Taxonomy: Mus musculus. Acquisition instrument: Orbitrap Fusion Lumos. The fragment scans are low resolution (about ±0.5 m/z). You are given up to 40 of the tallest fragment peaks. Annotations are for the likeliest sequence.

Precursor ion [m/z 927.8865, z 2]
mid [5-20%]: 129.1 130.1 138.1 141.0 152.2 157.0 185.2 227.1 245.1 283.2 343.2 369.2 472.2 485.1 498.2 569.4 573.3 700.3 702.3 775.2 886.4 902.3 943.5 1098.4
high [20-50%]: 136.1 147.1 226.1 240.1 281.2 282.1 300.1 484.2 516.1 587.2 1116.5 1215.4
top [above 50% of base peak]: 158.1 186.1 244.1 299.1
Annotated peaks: y1 +K (147.1) | y2 +P (244.1) | y3 +V (343.2) | y4 +E (472.2) | y5 +T (573.3) | b2 +NA (186.1) | b3 +I (299.1) | y1-H2O (129.1) | y2-H2O (226.1) | y9-H3PO4 (943.5) | b3-H2O (281.2) | b3-NH3 (282.1) | a2 (158.1)
Peptide: NAIPSDSEADS[Phospho]DTEVPK, 0.45; NAIPSDS[Phospho]EADSDTEVPK, 0.40; NAIPS[Phospho]DSEADSDTEVPK, 0.05
The peaks do not settle the modification site.
Species: Mus musculus; Neutral mass: 1853.758 Da